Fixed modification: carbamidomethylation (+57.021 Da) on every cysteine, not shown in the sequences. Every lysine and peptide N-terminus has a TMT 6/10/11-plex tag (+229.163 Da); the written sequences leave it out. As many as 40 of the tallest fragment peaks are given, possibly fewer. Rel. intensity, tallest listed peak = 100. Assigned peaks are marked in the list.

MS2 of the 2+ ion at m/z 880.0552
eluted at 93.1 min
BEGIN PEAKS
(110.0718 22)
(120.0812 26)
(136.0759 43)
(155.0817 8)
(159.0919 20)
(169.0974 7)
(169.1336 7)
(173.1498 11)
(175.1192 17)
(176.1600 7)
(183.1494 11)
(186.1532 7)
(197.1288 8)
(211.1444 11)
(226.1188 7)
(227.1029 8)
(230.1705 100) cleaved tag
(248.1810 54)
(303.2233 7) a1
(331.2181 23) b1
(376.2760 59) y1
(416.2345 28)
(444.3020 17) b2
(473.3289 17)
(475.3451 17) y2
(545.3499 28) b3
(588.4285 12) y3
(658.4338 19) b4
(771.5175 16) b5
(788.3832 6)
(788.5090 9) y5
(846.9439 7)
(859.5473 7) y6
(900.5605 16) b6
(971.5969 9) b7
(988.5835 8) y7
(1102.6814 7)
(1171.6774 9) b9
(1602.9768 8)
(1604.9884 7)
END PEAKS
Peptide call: TLTLLEAAELVK
Match confidence: 0.99
Precursor error: +2.8 ppm
Explained intensity: 50%
Bonds covered: 10 of 11
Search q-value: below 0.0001
Precursor neutral mass: 1758.096 Da
Stretches of unproven order: A8-E9

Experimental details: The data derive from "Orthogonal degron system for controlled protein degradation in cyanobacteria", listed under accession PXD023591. The specimen is from Synechococcus elongatus PCC 7942 = FACHB-805. Sample details: strain: PCC 7942; method: TMT labelling, nanoLC-MS/MS Q Exactive HF-X, HCD DDA; mixed conditions: uninduced, 2 h induced, 4 h induced degron system (3 replicates each). Proteins were digested with trypsin.